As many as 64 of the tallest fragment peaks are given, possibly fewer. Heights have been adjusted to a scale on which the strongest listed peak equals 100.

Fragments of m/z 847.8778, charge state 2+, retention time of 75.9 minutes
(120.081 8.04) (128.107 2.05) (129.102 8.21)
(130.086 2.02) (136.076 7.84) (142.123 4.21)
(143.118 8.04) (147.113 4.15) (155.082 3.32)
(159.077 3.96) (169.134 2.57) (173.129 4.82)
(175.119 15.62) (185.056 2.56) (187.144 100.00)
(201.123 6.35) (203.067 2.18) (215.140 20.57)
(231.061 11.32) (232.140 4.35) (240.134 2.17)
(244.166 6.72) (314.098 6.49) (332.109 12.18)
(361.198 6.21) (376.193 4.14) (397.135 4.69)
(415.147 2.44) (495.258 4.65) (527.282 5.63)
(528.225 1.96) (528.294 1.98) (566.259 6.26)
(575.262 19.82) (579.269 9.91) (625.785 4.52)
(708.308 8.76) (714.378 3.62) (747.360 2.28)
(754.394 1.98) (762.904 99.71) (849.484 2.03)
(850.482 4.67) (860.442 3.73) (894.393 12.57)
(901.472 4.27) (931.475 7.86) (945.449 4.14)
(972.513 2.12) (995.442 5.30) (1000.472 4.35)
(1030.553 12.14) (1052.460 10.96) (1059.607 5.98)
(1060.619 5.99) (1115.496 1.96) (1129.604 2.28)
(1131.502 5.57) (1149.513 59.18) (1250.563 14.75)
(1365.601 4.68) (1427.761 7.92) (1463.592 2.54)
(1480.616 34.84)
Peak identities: 175.119 [y1 +R] | 361.198 [y2 +W] | 579.269 [y4 +SM] | 708.308 [y5 +E] | 894.393 [y6 +W] | 995.442 [y7 +T] | 1052.460 [y8 +G] | 1149.513 [y9 +P] | 575.262 [y9^2] | 1250.563 [y10 +T] | 625.785 [y10^2] | 1365.601 [y11 +D] | 1480.616 [y12 +N[Deamidated]] | 215.140 [b2 +TI] | 1131.502 [y9-H2O] | 566.259 [y9-H2O^2] | 1463.592 [y12-NH3] | 528.225 [b5-H2O] | 187.144 [a2] | 155.082 [int PG] | 159.077 [int GT] | 203.067 [int N[Deamidated]D-CO] | 231.061 [int N[Deamidated]D] | 314.098 [int N[Deamidated]DT-H2O] | 332.109 [int N[Deamidated]DT]
Candidates, best first:
- TIN[Deamidated]DTPGTWESMWR: high
Modifications: deamidation on N3; Elemental formula: C74H107N19O25S; Monoisotopic mass: 1693.7406 Da; Share of listed intensity explained: 58%; Bond coverage: 11 of 13; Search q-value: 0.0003; Order not fixed by the main ion series: T1-I2, S11-M12

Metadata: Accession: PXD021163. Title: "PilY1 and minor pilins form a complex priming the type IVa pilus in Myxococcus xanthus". Sample origin: Myxococcus xanthus DK 1622. Sample conditions: strain: DK1622 derivative. Protein cleavage by trypsin. The peptides were measured on Q Exactive.